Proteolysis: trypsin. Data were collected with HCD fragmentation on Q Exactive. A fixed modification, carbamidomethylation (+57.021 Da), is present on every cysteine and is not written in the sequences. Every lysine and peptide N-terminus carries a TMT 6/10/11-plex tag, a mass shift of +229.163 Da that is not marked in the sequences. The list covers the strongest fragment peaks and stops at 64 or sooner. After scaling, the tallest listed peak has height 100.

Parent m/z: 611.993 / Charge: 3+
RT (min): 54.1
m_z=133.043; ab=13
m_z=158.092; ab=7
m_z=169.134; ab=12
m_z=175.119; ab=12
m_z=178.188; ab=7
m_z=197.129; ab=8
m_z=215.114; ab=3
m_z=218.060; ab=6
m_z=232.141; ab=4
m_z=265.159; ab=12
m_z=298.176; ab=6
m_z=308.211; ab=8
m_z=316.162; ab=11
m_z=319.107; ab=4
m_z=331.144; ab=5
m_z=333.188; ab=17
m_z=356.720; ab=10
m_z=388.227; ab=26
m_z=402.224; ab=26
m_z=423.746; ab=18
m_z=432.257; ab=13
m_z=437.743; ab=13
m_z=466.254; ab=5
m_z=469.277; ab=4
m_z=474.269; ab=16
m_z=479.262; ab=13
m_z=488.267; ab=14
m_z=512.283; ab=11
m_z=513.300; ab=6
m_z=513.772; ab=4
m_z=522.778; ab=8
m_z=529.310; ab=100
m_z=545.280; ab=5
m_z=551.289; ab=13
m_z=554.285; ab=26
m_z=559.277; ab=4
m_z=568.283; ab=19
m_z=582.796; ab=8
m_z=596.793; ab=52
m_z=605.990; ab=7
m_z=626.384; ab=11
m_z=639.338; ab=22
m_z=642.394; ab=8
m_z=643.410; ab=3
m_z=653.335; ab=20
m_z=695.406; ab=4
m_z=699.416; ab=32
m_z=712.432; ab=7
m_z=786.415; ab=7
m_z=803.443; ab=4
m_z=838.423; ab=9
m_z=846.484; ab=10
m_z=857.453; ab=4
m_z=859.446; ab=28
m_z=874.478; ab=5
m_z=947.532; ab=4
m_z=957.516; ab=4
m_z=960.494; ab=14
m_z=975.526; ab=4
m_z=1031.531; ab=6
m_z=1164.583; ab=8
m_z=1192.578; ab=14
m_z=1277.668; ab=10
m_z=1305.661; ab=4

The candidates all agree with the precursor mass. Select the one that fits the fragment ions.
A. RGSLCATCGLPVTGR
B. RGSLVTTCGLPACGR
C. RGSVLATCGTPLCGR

It's A: RGSLCATCGLPVTGR. Counting the matched b and y ions gives 23 for A, 3 for B and 2 for C.

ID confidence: 0.99
Matched peaks: 133.043: imm C(cam) | 158.092: y1-NH3 | 169.134: int PV-CO | 175.119: y1 | 197.129: int PV | 215.114: y2-NH3 | 218.060: int CG | 232.141: y2 | 265.159: y5 2+ | 298.176: int PVT | 316.162: y3-NH3 | 319.107: int TCG | 331.144: int CGL | 333.188: y3 | 402.224: b5 2+ | 432.257: y4 | 437.743: b6 2+ | 479.262: b7-H2O 2+ | 488.267: b7 2+ | 512.283: y5-NH3 | 513.300: b3-NH3 | 529.310: y5 | 559.277: b8-H2O 2+ | 568.283: b8 2+ | 596.793: b9 2+ | 605.990: p-H2O 3+ | 626.384: b4-NH3 | 642.394: y6 | 643.410: b4 | 653.335: b10 2+ | 699.416: y7 | 786.415: b5-NH3 | 803.443: b5 | 846.484: a6 | 857.453: b6-NH3 | 859.446: y8 | 874.478: b6 | 947.532: a7 | 957.516: b7-H2O | 960.494: y9 | 975.526: b7 | 1031.531: y10 | 1164.583: a9 | 1192.578: b9 | 1277.668: a10 | 1305.661: b10